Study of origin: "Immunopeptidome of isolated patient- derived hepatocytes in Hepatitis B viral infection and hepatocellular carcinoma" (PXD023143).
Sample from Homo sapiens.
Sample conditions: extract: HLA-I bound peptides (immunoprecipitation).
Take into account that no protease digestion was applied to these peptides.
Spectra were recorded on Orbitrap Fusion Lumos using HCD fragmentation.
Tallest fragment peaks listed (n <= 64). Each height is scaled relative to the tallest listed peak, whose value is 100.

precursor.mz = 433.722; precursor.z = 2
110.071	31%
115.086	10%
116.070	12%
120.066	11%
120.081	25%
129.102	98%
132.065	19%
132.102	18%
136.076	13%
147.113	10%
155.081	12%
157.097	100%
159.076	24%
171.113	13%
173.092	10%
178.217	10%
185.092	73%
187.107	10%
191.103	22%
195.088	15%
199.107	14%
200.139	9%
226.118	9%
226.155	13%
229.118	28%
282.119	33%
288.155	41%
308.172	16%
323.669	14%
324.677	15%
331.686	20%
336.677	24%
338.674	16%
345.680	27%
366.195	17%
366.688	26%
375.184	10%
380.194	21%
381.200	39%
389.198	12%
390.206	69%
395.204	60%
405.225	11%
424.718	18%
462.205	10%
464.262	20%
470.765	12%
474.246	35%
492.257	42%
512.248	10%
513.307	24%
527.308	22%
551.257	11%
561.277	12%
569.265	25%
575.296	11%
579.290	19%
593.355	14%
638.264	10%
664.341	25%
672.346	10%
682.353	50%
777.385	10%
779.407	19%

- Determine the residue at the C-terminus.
  It is alanine (A).

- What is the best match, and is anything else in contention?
  SPLGHSPTA (0.99)

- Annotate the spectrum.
  110.071 is H immonium; 157.097 is a2; 171.113 is LG internal; 173.092 is y2-18; 185.092 is b2; 191.103 is y2; 195.088 is GH internal; 199.107 is PT internal; 282.119 is GHS internal; 288.155 is y3; 308.172 is LGH internal; 338.674 is b7^2; 375.184 is y4; 380.194 is b8-18^2; 381.200 is y8-18^2; 389.198 is b8^2; 390.206 is y8^2; 395.204 is LGHS internal; 405.225 is PLGH internal; 424.718 is precursor-18^2; 464.262 is a5; 474.246 is b5-18; 492.257 is b5; 512.248 is y5; 551.257 is y6-18; 561.277 is b6-18; 569.265 is y6; 579.290 is b6; 664.341 is y7-18; 682.353 is y7; 777.385 is b8; 779.407 is y8

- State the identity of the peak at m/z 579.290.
  At m/z 579.290: b6, corresponding to the first 6 residues (SPLGHS), charge 1+.

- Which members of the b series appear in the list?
  b2, b5, b6, b7 and b8.